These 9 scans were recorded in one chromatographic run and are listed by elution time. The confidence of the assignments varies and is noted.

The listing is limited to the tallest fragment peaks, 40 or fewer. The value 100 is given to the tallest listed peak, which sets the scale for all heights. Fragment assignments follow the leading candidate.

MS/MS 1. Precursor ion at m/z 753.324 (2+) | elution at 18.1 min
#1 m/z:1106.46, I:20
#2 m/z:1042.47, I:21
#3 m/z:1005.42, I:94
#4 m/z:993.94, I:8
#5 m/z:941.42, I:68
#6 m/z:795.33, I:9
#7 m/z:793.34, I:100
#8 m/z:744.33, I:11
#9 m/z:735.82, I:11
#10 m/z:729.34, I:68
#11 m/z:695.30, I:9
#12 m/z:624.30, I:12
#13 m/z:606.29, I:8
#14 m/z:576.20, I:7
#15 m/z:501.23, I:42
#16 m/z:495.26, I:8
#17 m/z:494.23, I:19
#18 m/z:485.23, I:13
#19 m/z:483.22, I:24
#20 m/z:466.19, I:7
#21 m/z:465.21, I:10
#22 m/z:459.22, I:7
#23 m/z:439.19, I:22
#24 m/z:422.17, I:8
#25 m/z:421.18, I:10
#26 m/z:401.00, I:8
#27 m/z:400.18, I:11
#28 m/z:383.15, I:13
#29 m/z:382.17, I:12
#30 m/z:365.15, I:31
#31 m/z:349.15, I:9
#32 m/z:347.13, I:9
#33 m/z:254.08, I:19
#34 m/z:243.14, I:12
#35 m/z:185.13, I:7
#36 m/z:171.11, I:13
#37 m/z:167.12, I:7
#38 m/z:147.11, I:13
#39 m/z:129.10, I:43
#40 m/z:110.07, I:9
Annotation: [(129.10, "y1-H2O"), (147.11, "y1"), (243.14, "internal NK"), (254.08, "b2-H2O"), (382.17, "b3-H2O"), (383.15, "b3-NH3"), (400.18, "b3"), (483.22, "b4-H2O"), (494.23, "y4"), (501.23, "b4"), (576.20, "internal PSDM(+15.99)E"), (695.30, "b6-H2O"), (729.34, "y7-CH4SO"), (793.34, "y7"), (941.42, "y9-CH4SO"), (1005.42, "y9"), (1042.47, "y10-CH4SO"), (1106.46, "y10")]
Hits:
1. (+42.01)-DNKTPDPSDM(+15.99)EAK, doubtful, 30%

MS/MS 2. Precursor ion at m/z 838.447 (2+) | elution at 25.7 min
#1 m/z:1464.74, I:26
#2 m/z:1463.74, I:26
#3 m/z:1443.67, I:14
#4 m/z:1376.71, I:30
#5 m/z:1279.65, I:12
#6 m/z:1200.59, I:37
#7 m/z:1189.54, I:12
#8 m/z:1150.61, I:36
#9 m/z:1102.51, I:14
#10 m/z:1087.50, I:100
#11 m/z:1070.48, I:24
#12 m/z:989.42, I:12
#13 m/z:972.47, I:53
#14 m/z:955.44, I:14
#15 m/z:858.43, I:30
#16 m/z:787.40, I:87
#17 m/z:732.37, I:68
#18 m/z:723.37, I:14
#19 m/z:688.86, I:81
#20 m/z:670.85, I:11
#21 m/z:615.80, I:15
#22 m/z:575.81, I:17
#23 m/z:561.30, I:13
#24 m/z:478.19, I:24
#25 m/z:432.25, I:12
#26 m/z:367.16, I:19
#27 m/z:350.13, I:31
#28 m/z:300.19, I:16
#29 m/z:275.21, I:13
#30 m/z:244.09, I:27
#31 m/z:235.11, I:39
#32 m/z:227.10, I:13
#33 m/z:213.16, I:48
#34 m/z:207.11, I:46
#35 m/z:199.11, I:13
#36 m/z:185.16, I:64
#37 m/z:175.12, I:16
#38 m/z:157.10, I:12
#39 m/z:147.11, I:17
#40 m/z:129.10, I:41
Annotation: [(129.10, "y1-H2O"), (147.11, "y1"), (185.16, "a2"), (213.16, "b2"), (275.21, "y2"), (300.19, "b3"), (575.81, "y9^2"), (688.86, "y11^2"), (723.37, "y12-H2O^2"), (732.37, "y12^2"), (1150.61, "y9"), (1279.65, "y10"), (1376.71, "y11"), (1463.74, "y12"), (1464.74, "y12 13C")]
Hits:
1. IVSPEGTEW(+31.99)KELKK, doubtful, 35%

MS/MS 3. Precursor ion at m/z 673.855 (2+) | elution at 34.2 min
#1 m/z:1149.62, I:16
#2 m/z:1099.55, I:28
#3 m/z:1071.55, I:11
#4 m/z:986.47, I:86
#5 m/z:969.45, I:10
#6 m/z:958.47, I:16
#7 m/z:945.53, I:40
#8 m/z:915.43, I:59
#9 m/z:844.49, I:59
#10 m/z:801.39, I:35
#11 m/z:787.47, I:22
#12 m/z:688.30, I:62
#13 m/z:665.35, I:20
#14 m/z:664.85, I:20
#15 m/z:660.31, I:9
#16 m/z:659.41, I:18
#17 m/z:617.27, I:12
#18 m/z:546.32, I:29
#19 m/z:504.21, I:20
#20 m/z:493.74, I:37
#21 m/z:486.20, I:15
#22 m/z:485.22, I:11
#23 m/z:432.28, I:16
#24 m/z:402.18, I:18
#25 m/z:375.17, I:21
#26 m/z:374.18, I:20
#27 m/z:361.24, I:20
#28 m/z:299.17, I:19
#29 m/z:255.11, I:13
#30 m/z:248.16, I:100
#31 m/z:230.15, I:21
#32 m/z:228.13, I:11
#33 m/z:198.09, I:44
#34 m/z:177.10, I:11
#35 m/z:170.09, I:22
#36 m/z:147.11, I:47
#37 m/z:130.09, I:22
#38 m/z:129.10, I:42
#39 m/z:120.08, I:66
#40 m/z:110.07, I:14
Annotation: [(120.08, "immonium F"), (129.10, "y1-H2O"), (130.09, "y1-NH3"), (147.11, "y1"), (170.09, "a2"), (198.09, "b2"), (228.13, "internal IN"), (230.15, "y2-H2O"), (248.16, "y2"), (255.11, "b3"), (299.17, "internal AIN"), (361.24, "y3"), (374.18, "a4"), (375.17, "internal S(-18.01)GFT"), (402.18, "b4"), (432.28, "y4"), (485.22, "b5-H2O"), (486.20, "b5-NH3"), (546.32, "y5"), (617.27, "b7"), (659.41, "y6"), (660.31, "a8"), (664.85, "parent-H2O^2"), (665.35, "parent-H2O^2 13C"), (688.30, "b8"), (787.47, "y8"), (801.39, "b9"), (844.49, "y9"), (915.43, "b10"), (945.53, "y10"), (958.47, "a11"), (969.45, "b11-NH3"), (986.47, "b11"), (1071.55, "a12"), (1099.55, "b12"), (1149.62, "y12")]
Hits:
1. QS(-18.01)GFTGGAINAITK, fairly confident, 85%

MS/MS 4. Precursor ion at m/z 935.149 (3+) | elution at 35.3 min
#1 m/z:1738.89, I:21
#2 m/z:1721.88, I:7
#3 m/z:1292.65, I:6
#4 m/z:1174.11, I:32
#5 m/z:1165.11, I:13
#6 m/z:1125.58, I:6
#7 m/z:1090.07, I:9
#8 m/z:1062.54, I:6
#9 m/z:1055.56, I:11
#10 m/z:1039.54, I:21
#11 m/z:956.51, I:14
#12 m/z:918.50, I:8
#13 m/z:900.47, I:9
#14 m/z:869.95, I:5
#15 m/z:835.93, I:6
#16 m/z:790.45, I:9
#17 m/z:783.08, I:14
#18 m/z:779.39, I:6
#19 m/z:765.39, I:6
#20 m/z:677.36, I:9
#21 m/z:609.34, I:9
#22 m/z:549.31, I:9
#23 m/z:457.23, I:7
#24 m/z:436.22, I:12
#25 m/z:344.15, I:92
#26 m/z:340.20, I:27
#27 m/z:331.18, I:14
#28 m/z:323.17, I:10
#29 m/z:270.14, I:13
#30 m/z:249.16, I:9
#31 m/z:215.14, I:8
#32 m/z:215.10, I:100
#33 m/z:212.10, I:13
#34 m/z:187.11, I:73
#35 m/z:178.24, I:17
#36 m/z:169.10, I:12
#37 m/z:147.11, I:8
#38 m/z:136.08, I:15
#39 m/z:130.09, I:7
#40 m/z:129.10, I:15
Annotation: [(129.10, "y1-H2O"), (130.09, "y1-NH3"), (147.11, "y1"), (169.10, "internal PA"), (187.11, "a2"), (212.10, "internal PN"), (215.10, "b2"), (270.14, "internal PAT"), (331.18, "y2-H2O"), (340.20, "internal PNK"), (344.15, "b3"), (436.22, "y3"), (457.23, "b4"), (549.31, "y4"), (609.34, "internal PATPNK"), (677.36, "y5"), (790.45, "y6"), (869.95, "y16^2"), (918.50, "y7"), (1039.54, "y19^2"), (1055.56, "y8"), (1090.07, "y20^2"), (1125.58, "y21^2"), (1165.11, "y22-H2O^2"), (1174.11, "y22^2"), (1721.88, "y16-NH3"), (1738.89, "y16")]
Hits:
1. DVEIPATPNKPNGGSTGLHQIQLSW(+15.99)K, leaning, 75%

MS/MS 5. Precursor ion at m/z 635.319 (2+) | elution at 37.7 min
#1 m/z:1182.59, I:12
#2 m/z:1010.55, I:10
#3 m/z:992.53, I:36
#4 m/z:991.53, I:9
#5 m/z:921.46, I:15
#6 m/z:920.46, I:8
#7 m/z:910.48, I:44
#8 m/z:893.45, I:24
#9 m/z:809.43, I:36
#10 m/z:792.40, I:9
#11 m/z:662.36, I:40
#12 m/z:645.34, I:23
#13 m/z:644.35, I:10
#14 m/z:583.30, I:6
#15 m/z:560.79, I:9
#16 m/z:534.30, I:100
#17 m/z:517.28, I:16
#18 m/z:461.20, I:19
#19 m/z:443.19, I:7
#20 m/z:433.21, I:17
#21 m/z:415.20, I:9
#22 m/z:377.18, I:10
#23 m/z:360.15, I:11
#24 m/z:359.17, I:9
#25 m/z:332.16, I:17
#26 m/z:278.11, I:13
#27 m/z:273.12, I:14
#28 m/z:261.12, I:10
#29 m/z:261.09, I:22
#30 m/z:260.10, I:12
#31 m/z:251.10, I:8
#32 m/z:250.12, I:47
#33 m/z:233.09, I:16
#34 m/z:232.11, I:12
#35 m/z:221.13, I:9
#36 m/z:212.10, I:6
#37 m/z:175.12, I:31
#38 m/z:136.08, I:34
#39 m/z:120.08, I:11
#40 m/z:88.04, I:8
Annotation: [(120.08, "immonium F"), (136.08, "immonium Y"), (175.12, "y1"), (250.12, "a2"), (260.10, "b2-H2O"), (261.09, "b2-NH3"), (261.12, "internal PY"), (278.11, "b2"), (359.17, "b3-H2O"), (360.15, "b3-NH3"), (377.18, "b3"), (461.20, "b4-NH3"), (517.28, "y4-NH3"), (534.30, "y4"), (645.34, "y5"), (792.40, "y6"), (893.45, "y7")]
Hits:
1. NYVTFE(-18.01)PYVR, fairly confident, 90%

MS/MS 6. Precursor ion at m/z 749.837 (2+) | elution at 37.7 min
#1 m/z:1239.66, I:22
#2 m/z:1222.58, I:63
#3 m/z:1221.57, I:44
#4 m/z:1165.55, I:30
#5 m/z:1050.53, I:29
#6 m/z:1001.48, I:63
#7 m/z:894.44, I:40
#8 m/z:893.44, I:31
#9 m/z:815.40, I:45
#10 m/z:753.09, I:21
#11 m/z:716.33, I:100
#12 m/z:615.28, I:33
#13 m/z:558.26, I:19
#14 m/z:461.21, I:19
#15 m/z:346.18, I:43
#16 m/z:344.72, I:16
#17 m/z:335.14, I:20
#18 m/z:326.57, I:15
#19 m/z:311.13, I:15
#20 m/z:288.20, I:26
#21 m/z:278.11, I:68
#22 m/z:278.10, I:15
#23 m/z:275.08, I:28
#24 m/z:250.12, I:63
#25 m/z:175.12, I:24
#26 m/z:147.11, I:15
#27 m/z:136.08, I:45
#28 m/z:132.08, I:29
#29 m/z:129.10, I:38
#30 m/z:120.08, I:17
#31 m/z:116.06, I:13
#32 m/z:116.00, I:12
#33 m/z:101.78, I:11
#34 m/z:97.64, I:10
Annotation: [(136.08, "immonium Y"), (175.12, "y1"), (250.12, "a2"), (278.11, "b2"), (335.14, "b3"), (346.18, "y3"), (461.21, "y4"), (558.26, "y5"), (615.28, "y6"), (716.33, "y7"), (815.40, "y8"), (1001.48, "y9"), (1221.57, "y11"), (1222.58, "y11 13C")]
Hits:
1. NYGYWVTGPN(+0.98)GNR, confident, 98%

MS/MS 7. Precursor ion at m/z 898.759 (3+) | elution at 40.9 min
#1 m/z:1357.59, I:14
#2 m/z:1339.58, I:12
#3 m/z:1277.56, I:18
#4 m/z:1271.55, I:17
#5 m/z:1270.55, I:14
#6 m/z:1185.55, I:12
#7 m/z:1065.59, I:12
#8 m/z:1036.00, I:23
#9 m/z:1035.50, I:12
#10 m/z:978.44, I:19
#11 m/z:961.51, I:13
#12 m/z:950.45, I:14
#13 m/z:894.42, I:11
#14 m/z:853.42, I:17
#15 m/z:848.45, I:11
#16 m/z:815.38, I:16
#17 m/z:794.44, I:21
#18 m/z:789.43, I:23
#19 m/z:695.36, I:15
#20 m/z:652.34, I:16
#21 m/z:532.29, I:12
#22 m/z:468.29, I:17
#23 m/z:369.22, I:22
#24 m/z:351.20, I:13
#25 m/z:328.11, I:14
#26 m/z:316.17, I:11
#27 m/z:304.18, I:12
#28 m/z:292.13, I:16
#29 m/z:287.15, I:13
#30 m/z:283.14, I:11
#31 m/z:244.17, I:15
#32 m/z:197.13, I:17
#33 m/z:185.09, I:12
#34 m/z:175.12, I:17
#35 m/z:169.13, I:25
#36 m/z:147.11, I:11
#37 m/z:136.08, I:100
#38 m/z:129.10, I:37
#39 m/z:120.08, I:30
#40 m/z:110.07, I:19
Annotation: [(120.08, "immonium F"), (136.08, "immonium Y"), (175.12, "y1"), (287.15, "b2-NH3"), (304.18, "b2"), (468.29, "y4-CH4SO"), (532.29, "y4"), (695.36, "y5"), (789.43, "y7-CH4SO"), (815.38, "b7"), (853.42, "y7"), (950.45, "a8"), (978.44, "b8"), (1270.55, "b10"), (1271.55, "b10 13C"), (1339.58, "b11-H2O"), (1357.59, "b11")]
Hits:
1. FRPNEGNYYESPIATTSAYPLM(+15.99)R picked at isotope +1, fairly confident, 85%
2. FRPNEGNYYESPIATTSAYP(+15.99)LMR picked at isotope +1, doubtful, 5%
The doubt is over which residue is modified.

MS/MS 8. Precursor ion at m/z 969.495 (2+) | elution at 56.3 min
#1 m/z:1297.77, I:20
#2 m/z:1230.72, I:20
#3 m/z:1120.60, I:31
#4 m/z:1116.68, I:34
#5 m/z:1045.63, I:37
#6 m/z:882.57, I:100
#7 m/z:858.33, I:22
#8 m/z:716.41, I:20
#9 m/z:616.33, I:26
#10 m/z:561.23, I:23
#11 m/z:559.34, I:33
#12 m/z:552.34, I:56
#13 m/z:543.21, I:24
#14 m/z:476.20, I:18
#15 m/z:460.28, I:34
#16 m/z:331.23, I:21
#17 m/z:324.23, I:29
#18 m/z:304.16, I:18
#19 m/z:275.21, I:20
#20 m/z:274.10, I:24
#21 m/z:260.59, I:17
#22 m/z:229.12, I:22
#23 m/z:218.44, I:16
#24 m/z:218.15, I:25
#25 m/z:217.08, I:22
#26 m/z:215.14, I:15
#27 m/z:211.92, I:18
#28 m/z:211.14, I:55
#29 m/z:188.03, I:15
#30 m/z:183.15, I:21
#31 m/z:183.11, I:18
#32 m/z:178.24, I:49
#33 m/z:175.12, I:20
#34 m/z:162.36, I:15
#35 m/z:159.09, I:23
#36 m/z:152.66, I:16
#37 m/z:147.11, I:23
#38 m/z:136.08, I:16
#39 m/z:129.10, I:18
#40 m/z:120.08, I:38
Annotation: no assignments
Hits: unidentified

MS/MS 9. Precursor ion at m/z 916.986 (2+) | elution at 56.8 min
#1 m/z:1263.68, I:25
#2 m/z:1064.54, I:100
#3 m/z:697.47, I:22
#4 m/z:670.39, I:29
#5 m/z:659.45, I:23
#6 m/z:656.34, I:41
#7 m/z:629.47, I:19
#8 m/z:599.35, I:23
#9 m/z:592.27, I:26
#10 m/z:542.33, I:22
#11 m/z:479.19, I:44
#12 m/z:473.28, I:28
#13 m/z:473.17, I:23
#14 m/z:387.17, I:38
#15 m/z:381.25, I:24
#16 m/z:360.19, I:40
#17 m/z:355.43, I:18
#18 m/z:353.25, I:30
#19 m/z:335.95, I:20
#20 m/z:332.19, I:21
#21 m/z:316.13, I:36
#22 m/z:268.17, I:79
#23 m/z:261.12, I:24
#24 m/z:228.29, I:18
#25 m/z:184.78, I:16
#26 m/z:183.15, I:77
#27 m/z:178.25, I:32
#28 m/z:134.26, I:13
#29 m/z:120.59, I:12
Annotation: [(183.15, "a2"), (261.12, "internal PY"), (268.17, "b3"), (353.25, "a4"), (360.19, "internal PYV"), (381.25, "b4"), (473.28, "internal IPYV"), (479.19, "y4"), (592.27, "y5"), (656.34, "b6"), (1064.54, "y9")]
Hits:
1. (+26.02)-ALGIQM(+15.99)IPYVLIC(+57.02)DGK, tentative, 40%

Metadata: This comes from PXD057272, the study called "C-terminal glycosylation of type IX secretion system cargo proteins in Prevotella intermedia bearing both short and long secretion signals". Organism(s): Prevotella intermedia ATCC 25611 = DSM 20706. The sample: strain: ATCC 25611; medium: brain-heart infusion and tryptic soy broth with hemin, vitamin K and cysteine; time: 24 h growth. The sample was digested using trypsin. The peptides were measured on Orbitrap Fusion Lumos.